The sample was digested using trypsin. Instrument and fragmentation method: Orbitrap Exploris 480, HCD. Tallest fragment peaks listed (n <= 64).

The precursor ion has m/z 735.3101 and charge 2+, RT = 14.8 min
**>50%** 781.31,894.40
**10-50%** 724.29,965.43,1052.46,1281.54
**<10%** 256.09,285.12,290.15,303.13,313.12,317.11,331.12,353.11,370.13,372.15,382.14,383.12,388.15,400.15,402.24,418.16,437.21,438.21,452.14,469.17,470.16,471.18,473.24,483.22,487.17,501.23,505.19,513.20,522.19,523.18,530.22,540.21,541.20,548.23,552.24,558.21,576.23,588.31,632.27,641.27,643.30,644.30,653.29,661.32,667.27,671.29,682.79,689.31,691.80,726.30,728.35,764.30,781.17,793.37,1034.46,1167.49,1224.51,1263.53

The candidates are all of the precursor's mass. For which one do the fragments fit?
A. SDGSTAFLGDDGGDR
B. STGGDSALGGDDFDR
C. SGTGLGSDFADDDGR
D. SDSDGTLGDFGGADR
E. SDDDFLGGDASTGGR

STGGDSALGGDDFDR, option B. Matching b and y ions: 2 for A, 20 for B, 5 for C, 2 for D and 1 for E.

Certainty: very high
Fragment matches: 285.12 [b4-H2O], 290.15 [y2], 303.13 [b4], 317.11 [internal GGDS], 331.12 [internal TGGD], 400.15 [b5-H2O], 418.16 [b5], 437.21 [y3], 483.22 [y9 2+], 487.17 [b6-H2O], 505.19 [b6], 548.23 [a7], 552.24 [y4], 558.21 [b7-H2O], 576.23 [b7], 632.27 [y13-H2O 2+], 641.27 [y13 2+], 661.32 [a8], 667.27 [y5], 682.79 [y14-H2O 2+], 689.31 [b8], 691.80 [y14 2+], 724.29 [y6], 726.30 [prec-H2O 2+], 781.31 [y7], 894.40 [y8], 965.43 [y9], 1034.46 [y10-H2O], 1052.46 [y10], 1167.49 [y11], 1224.51 [y12], 1263.53 [y13-H2O], 1281.54 [y13]